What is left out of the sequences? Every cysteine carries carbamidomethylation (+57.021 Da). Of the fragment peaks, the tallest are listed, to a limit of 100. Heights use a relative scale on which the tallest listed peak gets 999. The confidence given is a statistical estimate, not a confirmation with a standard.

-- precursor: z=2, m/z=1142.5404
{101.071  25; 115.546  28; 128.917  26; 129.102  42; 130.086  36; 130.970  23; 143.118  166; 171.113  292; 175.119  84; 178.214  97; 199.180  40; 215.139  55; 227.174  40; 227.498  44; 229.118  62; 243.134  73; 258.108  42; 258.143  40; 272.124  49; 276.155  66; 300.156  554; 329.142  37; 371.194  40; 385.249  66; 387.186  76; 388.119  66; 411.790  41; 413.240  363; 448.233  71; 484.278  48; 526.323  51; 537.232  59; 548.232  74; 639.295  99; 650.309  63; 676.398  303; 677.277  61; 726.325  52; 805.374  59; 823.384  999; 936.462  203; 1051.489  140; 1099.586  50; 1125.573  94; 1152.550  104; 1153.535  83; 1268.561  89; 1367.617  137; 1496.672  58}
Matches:
* AVEILAQEM(ox)MTDLPSSFEEK [0.75]
* AVEILAQEMM(ox)TDLPSSFEEK [0.25]
The doubt is over which residue is modified.
Measured neutral mass: 2283.066 Da
Annotated peaks, taking the likeliest candidate: 276.155 y2, 639.295 y5, 726.325 y6, 823.384 y7, 936.462 y8, 1051.489 y9, 1152.550 y10, 171.113 b2, 300.156 b3, 413.240 b4, 526.323 b5, 129.102 y1-18, 130.086 y1-17, 258.143 y2-18, 387.186 y3-18, 805.374 y7-18, 143.118 a2, 199.180 int(IL-28), 215.139 int(EI-28), 227.174 int(IL), 229.118 int(VE), 243.134 int(EI), 258.108 int(QE), 272.124 int(PSS), 329.142 int(AQE), 548.232 int(PSSFE), 677.277 int(PSSFEE), 101.071 imm(Q)

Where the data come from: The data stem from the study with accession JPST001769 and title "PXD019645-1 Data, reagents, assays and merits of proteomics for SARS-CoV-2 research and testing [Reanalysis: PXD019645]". enzyme=trypsin. The measurements were made on Orbitrap Fusion Lumos.